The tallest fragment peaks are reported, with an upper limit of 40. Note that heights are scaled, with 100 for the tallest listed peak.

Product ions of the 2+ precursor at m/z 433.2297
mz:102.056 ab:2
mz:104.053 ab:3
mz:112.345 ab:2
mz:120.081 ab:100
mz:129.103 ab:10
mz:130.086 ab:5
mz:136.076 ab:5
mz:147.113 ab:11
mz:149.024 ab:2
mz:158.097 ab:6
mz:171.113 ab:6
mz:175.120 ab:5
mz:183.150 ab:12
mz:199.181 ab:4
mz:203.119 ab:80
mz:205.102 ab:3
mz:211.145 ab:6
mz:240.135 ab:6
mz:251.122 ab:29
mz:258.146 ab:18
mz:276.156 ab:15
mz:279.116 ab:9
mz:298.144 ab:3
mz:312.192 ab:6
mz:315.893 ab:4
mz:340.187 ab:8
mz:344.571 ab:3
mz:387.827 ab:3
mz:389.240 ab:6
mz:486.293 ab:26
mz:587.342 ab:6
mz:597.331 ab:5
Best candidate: FMTPIEK - 0.99
Formula: C40H64N8O11S
Calculated monoisotopic mass: 864.4415 Da
Precursor mass error: +3.8 ppm
Intensity explained: 67%
Cleavages seen: 5 of 6
Order not shown by the fragments: F1-M2
Annotated peaks: 102.056 = imm(E), 104.053 = imm(M), 120.081 = imm(F), 129.103 = y1-H2O+, 130.086 = y1-NH3+, 147.113 = y1+, 183.150 = internal PI-CO, 211.145 = internal PI, 251.122 = a2+, 258.146 = y2-H2O+, 276.156 = y2+, 279.116 = b2+, 312.192 = internal TPI, 340.187 = internal PIE, 389.240 = y3+, 486.293 = y4+, 587.342 = y5+

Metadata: Sample details: material: cell pellet. Enzyme: trypsin. Data were collected on Q Exactive.